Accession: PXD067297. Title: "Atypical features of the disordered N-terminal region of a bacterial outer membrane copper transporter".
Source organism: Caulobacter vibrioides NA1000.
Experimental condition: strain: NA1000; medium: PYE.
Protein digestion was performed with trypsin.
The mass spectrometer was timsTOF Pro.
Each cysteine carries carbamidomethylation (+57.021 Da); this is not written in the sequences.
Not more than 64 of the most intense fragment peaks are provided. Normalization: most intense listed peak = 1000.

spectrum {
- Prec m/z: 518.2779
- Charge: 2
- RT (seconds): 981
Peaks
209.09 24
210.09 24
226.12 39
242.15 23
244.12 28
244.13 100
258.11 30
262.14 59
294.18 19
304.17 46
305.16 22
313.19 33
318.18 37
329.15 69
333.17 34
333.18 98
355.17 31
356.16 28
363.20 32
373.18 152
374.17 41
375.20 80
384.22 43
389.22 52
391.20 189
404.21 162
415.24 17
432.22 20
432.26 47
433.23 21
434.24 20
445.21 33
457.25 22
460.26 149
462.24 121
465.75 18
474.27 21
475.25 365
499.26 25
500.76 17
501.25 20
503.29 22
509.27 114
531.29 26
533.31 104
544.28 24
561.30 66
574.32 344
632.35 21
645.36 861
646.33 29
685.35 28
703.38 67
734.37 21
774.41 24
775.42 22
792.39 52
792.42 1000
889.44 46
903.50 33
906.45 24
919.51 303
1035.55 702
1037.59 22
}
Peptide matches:
#1 DKFAVAAADK	0.99
Modified residues: none; Molecular formula: C46H74N12O15; Theoretical neutral mass: 1034.5397 Da; Matched intensity: 80%; Cleavages seen: 8 of 9; Protein: thioredoxin-dependent peroxiredoxin (CCNA_01745, A0A0H3C7B2); Position in protein: 111-120
Explained peaks:
226.12 → b2-H2O
242.15 → int AVA
244.13 → b2
258.11 → int AAD
262.14 → y2
313.19 → int AVAA
318.18 → int FAV
329.15 → int AAAD
333.18 → y3
363.20 → a3
373.18 → b3-H2O
374.17 → b3-NH3
389.22 → int FAVA
391.20 → b3
404.21 → y4
434.24 → a4
445.21 → b4-NH3
457.25 → y5-H2O
462.24 → b4
475.25 → y5
509.27 → precursor-H2O(2+)
533.31 → a5
544.28 → b5-NH3
561.30 → b5
574.32 → y6
632.35 → b6
645.36 → y7
703.38 → b7
774.41 → b8
792.42 → y8
889.44 → b9
903.50 → y9-NH3
1035.55 → precursor